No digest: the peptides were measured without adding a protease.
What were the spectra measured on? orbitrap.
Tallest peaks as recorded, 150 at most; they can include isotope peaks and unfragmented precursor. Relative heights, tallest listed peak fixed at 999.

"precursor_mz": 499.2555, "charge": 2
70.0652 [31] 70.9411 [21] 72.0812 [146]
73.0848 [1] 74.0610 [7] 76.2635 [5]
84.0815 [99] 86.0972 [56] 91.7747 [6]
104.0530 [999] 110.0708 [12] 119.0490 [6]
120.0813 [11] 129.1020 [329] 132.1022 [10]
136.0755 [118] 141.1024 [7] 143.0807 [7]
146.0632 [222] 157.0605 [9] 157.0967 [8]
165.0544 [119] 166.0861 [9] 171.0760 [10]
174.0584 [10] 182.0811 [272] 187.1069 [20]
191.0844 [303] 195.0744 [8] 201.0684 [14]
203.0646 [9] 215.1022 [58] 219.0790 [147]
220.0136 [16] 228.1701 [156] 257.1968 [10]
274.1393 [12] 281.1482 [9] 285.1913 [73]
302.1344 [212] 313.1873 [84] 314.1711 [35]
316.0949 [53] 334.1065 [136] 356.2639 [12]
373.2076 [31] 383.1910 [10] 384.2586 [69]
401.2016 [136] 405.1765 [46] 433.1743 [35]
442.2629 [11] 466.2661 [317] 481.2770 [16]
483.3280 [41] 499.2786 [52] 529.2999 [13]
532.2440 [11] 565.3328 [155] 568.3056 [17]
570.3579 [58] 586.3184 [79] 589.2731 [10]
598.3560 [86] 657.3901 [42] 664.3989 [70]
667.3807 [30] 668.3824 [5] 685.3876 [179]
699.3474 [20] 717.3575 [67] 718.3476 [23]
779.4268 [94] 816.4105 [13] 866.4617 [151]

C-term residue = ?
Tyrosine (Y)

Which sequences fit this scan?
1. MSDVVKGVY	99%

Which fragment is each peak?
72.0812 imm(V)
73.0848 imm(V) iso1
84.0815 imm(K-NH3)
104.0530 imm(M)
129.1020 int. GV-CO
136.0755 imm(Y)
157.0967 int. GV
182.0811 y1
187.1069 int. DV-CO
191.0844 a2
201.0684 b2-H2O
203.0646 int. SD
215.1022 int. DV
219.0790 b2
228.1701 int. VK
281.1482 y2
285.1913 int. VKG
302.1344 int. SDV
314.1711 int. DVV
316.0949 b3-H2O
334.1065 b3
384.2586 int. VVKG
401.2016 int. SDVV
405.1765 a4
433.1743 b4
442.2629 int. DVVK
466.2661 y4
532.2440 b5
565.3328 y5
664.3989 y6
699.3474 b7-H2O
717.3575 b7
779.4268 y7
866.4617 y8

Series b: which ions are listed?
b2, b3, b4, b5 and b7.

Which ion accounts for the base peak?
m/z 104.0530: imm(M), the immonium ion of methionine.